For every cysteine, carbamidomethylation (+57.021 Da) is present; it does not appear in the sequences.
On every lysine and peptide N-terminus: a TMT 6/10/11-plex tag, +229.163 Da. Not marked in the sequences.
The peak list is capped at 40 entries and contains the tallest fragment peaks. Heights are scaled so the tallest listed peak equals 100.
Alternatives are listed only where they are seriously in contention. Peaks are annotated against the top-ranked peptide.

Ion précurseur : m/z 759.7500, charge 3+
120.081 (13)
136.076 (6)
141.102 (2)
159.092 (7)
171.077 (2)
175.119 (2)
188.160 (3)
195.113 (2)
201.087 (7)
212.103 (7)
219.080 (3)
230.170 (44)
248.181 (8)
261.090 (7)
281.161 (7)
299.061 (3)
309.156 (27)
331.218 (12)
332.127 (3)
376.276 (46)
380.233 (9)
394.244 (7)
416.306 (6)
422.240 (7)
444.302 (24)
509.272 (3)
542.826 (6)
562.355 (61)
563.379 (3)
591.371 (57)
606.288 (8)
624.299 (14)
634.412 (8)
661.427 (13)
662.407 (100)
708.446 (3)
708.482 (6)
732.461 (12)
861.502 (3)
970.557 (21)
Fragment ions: y1 at 376.28; y2 at 562.36; y3 at 661.43; y4 at 732.46; y5 at 861.50; b1 at 331.22; b2 at 444.30; b3 at 591.37; b4 at 662.41; b7 at 970.56; a2 at 416.31; a3 at 563.38; a4 at 634.41; int PP at 195.11; int EA at 201.09; int PN at 212.10; int ME at 261.09; int PPN at 309.16; int MEA at 332.13; int PPNI at 422.24; int PPNIS at 509.27; int PPNISD at 624.30; Imm-F at 120.08; Imm-W at 159.09; cleaved tag at 230.17
Leading candidate: TIFAPPNISDMEAVWK, 99%
Modifications: only the fixed ones
Monoisotopic mass: 2276.2281 Da
Explained intensity: 87%
Backbone bonds with an ion: 10 of 15
Protein match: Vesicle-associated membrane protein-associated protein A (Vapa, Q9WV55)
Protein's organism: Mus musculus
Termini: one end was not made by the enzyme
Stretches of unproven order: P5-N7, I8-M11

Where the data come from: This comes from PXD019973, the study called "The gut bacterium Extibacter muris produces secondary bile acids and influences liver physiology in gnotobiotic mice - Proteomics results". Source organism: Mus musculus. The sample: material: liver. Proteins were subjected to digestion with trypsin. Instrument = Q Exactive HF.